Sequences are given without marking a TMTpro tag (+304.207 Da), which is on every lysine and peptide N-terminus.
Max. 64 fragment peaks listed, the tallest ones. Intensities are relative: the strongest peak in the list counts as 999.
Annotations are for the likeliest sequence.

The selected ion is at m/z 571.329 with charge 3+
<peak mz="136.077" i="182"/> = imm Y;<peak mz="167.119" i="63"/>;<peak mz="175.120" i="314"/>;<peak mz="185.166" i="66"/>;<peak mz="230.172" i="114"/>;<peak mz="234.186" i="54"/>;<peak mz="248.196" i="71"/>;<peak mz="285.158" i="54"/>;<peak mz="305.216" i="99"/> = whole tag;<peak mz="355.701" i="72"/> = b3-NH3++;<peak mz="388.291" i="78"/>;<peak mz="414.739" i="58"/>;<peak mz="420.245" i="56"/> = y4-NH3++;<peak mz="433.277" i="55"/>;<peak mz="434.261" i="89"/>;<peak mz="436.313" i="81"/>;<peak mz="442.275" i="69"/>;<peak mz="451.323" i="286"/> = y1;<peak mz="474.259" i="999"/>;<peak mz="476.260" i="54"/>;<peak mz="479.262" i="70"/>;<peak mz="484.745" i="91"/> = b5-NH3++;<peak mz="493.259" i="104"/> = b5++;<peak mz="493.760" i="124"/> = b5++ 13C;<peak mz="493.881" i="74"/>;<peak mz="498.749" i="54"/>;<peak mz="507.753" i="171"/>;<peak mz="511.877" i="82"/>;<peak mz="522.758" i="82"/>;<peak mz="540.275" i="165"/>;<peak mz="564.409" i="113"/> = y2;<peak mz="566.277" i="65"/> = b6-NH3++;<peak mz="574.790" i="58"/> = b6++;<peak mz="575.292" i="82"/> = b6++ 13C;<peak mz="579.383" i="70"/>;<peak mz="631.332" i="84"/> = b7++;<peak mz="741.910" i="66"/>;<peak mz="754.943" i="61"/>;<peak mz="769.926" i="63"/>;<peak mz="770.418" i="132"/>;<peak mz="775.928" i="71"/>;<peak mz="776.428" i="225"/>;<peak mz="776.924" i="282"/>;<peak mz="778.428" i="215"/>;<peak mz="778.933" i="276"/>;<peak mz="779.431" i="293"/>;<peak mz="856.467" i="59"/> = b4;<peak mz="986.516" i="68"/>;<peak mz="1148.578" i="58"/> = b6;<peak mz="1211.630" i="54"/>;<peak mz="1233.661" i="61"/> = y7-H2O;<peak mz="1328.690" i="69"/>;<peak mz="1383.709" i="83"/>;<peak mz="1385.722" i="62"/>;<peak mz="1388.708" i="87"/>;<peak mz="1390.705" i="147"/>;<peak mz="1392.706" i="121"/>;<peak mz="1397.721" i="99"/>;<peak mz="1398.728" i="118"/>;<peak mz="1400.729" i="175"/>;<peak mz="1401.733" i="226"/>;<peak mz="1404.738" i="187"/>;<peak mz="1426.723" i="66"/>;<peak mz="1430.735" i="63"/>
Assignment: REHEEYLK - confident, 98%
PTMs: only the fixed ones | Theoretical neutral mass: 1710.9550 Da | Bond coverage: 4 of 7 | Species: Mus musculus | Measured neutral mass: 1710.965 Da

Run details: organism=Mus musculus. Protease: trypsin. The measurements used Orbitrap Exploris 480 as the mass spectrometer and HCD for fragmentation.